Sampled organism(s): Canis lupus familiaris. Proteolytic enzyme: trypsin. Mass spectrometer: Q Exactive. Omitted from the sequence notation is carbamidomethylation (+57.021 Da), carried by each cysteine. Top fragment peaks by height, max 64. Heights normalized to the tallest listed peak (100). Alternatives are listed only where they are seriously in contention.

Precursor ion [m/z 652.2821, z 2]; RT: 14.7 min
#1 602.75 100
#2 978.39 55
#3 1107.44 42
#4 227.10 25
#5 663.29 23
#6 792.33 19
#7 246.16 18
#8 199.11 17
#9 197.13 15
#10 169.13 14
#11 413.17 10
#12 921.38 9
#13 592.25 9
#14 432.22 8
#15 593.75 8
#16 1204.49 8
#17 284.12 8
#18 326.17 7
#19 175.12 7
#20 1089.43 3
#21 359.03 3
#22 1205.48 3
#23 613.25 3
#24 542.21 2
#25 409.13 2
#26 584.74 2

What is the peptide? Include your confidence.
VPEGEEACGEAR, probability 99%

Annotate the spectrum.
169.13 a2, 175.12 y1, 197.13 b2, 199.11 internal PE-CO, 227.10 internal PE, 246.16 y2, 284.12 internal PEG, 326.17 b3, 413.17 internal PEGE, 432.22 y4, 592.25 y5, 593.75 y11-H2O^2+, 602.75 y11^2+, 663.29 y6, 792.33 y7, 921.38 y8, 978.39 y9, 1089.43 y10-H2O, 1107.44 y10, 1204.49 y11